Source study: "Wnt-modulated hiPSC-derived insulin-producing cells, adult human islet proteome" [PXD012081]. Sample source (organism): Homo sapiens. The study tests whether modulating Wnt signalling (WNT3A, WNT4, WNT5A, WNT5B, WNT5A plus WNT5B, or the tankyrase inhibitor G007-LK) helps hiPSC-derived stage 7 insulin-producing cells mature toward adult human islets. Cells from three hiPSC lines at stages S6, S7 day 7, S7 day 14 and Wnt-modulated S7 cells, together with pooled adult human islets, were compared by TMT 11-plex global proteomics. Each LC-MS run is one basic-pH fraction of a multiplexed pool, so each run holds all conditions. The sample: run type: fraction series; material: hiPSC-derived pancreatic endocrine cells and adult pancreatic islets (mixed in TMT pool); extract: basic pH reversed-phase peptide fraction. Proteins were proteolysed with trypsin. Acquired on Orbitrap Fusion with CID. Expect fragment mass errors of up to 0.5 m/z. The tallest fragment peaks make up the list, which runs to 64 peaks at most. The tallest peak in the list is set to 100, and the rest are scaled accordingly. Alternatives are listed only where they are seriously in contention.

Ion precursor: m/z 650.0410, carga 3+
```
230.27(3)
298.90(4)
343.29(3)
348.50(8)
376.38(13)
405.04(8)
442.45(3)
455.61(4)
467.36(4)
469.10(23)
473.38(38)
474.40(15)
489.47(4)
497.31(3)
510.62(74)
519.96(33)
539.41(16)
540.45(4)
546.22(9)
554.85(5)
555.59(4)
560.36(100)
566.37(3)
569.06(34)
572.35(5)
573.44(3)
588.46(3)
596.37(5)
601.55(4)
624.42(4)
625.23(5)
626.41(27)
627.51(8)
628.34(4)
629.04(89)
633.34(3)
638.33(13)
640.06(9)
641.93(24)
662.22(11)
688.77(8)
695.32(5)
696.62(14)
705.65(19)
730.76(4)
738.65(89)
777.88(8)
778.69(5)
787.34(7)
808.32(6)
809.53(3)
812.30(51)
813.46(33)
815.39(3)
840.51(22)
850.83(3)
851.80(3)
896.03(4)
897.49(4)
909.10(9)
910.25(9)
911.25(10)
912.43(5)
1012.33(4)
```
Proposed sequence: (+229.16)-AASHVLQTVWSYK(+229.16)
ID confidence: confident
Modifications: a TMT 6/10/11-plex tag on the N-terminus and a TMT 6/10/11-plex tag on K13; Elemental formula: C85[13C]8H144N20[15N]2O23; Monoisotopic mass: 1947.0984 Da; Error: +1.4 ppm; Share of listed intensity explained: 35%; Bond coverage: 7 of 12; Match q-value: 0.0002; Organism: Homo sapiens; Measured neutral mass: 1947.101 Da; Residues whose order the peaks leave open: A1-H4, L6-Q7, T8-V9
Interpreted peaks: 376.38 [y1]; 469.10 [b7++]; 510.62 [b8-H2O++]; 539.41 [y2]; 540.45 [y2 13C]; 569.06 [b9++]; 596.37 [b4]; 626.41 [y3]; 662.22 [b10++]; 695.32 [b5]; 696.62 [b11-H2O++]; 705.65 [b11++]; 777.88 [b12-H2O++]; 812.30 [y4]; 813.46 [y4 13C]